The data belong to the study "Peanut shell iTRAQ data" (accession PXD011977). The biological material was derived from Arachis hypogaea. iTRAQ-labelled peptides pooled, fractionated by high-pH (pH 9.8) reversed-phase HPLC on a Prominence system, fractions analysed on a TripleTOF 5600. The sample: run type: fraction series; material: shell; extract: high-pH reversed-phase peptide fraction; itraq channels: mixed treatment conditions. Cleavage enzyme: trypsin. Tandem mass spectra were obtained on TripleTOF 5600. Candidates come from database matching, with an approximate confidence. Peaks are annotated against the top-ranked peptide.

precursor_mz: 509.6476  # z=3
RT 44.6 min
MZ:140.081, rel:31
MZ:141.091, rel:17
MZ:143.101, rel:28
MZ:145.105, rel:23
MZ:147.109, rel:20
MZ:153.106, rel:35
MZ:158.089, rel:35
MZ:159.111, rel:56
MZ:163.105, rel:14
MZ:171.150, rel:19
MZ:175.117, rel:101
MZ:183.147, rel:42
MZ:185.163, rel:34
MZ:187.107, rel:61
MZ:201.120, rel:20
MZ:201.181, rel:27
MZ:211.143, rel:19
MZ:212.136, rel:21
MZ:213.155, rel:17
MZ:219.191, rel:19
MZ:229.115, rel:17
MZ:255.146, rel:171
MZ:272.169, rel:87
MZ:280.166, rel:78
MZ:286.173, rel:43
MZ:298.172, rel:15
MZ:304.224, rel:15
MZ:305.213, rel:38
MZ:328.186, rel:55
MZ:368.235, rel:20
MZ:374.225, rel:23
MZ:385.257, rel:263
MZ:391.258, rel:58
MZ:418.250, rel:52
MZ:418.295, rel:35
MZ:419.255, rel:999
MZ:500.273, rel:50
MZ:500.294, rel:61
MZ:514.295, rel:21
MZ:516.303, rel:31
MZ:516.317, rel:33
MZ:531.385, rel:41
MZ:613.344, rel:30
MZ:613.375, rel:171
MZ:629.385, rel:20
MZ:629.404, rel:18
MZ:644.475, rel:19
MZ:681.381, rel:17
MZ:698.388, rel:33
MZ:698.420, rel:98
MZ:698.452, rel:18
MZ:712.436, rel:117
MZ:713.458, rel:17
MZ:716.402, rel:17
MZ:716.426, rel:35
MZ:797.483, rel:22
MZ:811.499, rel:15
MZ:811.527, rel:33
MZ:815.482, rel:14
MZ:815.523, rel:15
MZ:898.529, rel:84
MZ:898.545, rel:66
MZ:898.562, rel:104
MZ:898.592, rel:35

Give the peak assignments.
- b1, 419.255
- y3, 385.257
- y2-17, 255.146
- y5, 613.375
- y6, 712.436
- y1, 175.117
- b4-18, 698.420
- y2, 272.169
- y8, 898.529
- int PLS-18, 280.166
- int SV, 187.107
- a1, 391.258
- int SV-28, 159.111
- int VLD, 328.186
- y4, 500.273
- int SVV, 286.173
- int PL-28, 183.147
- cleaved tag, 305.213
- b4, 716.426
- y1-17, 158.089
- b2, 516.303
- b5-18, 797.483
- int LS, 201.120
- y3-17, 368.235
- b3, 629.385
- int PL, 211.143
- int LD, 229.115
- y7, 811.499
- int PLS, 298.172
- b5, 815.482

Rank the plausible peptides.
[iTRAQ8plex]-NPLSVVLDIPR
Estimated probability: 0.99

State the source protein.
Mce/MlaD domain-containing protein (Ahy_A07g031539, A0A445C4C4), residues 75 to 85.

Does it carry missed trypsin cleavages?
No missed sites.

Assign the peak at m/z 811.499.
m/z 811.499 corresponds to y7, i.e. the last 7 residues (VVLDIPR), charge 1+.

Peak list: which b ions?
b1, b2, b3, b4 and b5.